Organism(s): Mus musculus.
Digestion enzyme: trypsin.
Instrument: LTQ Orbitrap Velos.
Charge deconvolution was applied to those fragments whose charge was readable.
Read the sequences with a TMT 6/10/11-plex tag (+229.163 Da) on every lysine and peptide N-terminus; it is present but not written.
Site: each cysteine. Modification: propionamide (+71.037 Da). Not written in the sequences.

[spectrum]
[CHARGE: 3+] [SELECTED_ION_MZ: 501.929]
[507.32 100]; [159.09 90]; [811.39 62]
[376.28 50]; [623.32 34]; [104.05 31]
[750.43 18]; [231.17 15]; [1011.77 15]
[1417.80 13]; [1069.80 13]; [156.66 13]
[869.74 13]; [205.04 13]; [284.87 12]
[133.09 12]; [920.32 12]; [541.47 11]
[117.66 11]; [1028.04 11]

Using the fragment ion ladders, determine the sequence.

A neutral mass of 1502.765 Da follows from the precursor at m/z 501.929 with charge 3+.

y-ion series, C-terminus onward, starting at 19.018 (water plus a proton):
y1 376.28: +357.26 = K(+229.16)
y2 507.32: +131.04 = M
y4 750.43: +243.11 = perhaps G + W (order unknown)
Step from the final y ion to the whole peptide (MH+): 753.34 = a stretch that the mass alone does not identify

b-ion series, N-terminus onward, starting at 1.007 (a proton):
b(n) 623.32: +622.31 = a stretch that the mass alone does not identify
b(n) 811.39: +188.07 = perhaps G + M, or S + T (order unknown)
Step from the last b ion to MH+ less water: 674.37 = a stretch that the mass alone does not identify

Across the two ladders, b 623.32 to the complement of y 750.43: 131.03 = M
Across the two ladders, b 811.39 to the complement of y 750.43: 57.04 = G
Across the two ladders, b 811.39 to the complement of y 507.32: 186.07 = W

The steps fix <622.31>MGWMK, where a mass stands for residues that they leave open.

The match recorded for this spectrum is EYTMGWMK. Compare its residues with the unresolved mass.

[TMT6plex]-EYT accounts for the 622.31 gap (calc. 622.317).
Calculated mass 1502.767 Da; observed 1502.765 Da.

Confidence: near certain, 99%
Identified fragments: 104.05 -> Imm-M, 159.09 -> Imm-W, 376.28 -> y1, 507.32 -> y2, 623.32 -> b3, 750.43 -> y4, 811.39 -> b5